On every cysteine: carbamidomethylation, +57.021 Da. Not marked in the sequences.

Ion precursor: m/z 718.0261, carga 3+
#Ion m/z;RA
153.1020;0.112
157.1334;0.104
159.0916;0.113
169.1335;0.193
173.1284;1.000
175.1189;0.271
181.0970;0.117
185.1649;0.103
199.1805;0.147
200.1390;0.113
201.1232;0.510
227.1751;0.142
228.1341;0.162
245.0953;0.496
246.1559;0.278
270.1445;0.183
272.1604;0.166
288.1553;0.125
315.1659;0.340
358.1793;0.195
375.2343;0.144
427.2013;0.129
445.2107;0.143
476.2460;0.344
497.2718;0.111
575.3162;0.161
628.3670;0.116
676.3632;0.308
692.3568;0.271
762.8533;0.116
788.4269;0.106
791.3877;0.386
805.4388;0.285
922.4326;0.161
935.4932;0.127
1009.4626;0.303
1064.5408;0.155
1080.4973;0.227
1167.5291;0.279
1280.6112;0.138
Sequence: SISLNIPM[+15.9949]ISASMDTVTEAR
Match confidence: secure
Elemental formula: C89H154N24O33S2 | Theoretical neutral mass: 2151.0552 Da | Precursor error: +0.6 ppm | Cleavages seen: 14 of 19 | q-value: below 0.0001 | Protein match: Inosine-5'-monophosphate dehydrogenase (guaB, B6EGZ5) | Location: 37-56 | Protein's organism: Aliivibrio salmonicida | Precursor neutral mass: 2151.056 Da
Ions assigned:
ion	m/z
a2+	173.13
y1+	175.12
int. LN-CO	200.14
b2+	201.12
int. LN	228.13
int. PM[+15.9949]	245.10
y2+	246.16
b3-H2O+	270.14
int. ISA	272.16
b3+	288.16
int. SLN	315.17
int. IPM[+15.9949]	358.18
int. PM[+15.9949]IS	445.21
y4+	476.25
b5-H2O+	497.27
y5+	575.32
b6+	628.37
y6+	676.36
y14++	762.85
y7+	791.39
y8+	922.43
y9+	1009.46
y10+	1080.50
y11+	1167.53
y12+	1280.61

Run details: The specimen is from Aliivibrio salmonicida LFI1238. Sample conditions: strain: LFI1238; medium: minimal medium with 1% beta-chitin as sole carbon source; time: mid-exponential phase. Protease for the digest: trypsin. Precursors were fragmented using HCD; instrument: Q Exactive.